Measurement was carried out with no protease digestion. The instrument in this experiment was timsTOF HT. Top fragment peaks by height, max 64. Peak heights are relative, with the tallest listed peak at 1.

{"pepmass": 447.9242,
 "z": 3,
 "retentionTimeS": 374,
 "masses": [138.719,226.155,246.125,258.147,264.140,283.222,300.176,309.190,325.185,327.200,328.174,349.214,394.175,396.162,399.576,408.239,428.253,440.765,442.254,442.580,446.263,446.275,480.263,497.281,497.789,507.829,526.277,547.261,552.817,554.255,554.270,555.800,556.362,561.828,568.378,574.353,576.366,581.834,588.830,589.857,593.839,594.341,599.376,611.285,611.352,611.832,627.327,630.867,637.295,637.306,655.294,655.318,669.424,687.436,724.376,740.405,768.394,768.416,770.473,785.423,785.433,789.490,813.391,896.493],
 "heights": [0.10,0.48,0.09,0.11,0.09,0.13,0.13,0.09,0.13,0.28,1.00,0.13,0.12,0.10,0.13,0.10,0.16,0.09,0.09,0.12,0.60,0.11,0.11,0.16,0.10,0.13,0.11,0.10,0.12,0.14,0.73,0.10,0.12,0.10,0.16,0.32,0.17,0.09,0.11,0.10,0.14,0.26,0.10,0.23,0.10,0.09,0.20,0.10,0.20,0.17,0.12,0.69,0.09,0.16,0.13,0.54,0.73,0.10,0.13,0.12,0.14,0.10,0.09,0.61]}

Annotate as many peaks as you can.
int KP 226.155
a3 300.176
b3 328.174
y3 349.214
y4-H2O 428.253
precursor-NH3^3+ 442.254
y4 446.263
b9^2+ 497.281
a5 526.277
b10-NH3^2+ 552.817
b5 554.270
y5 574.353
a6 627.327
b6-H2O 637.306
b6 655.318
y6-H2O 669.424
y6 687.436
a7 740.405
b7 768.394
y7-H2O 770.473
b8 896.493

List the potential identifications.
GRNPETLKPKTT
Estimated probability: 0.99

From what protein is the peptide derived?
Cytochrome c oxidase assembly protein COX16 homolog, mitochondrial (Cox16, Q9CR63), residues 95 to 106; number of other genes with the same peptide: 2.

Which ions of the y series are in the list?
y3, y4, y5 and y6.

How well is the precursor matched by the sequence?
By calculation the m/z is 447.9210, which means an error of +7.1 ppm.

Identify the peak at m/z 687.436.
The peak at m/z 687.436 is the ion y6, which here means the last 6 residues (LKPKTT), charge 1+.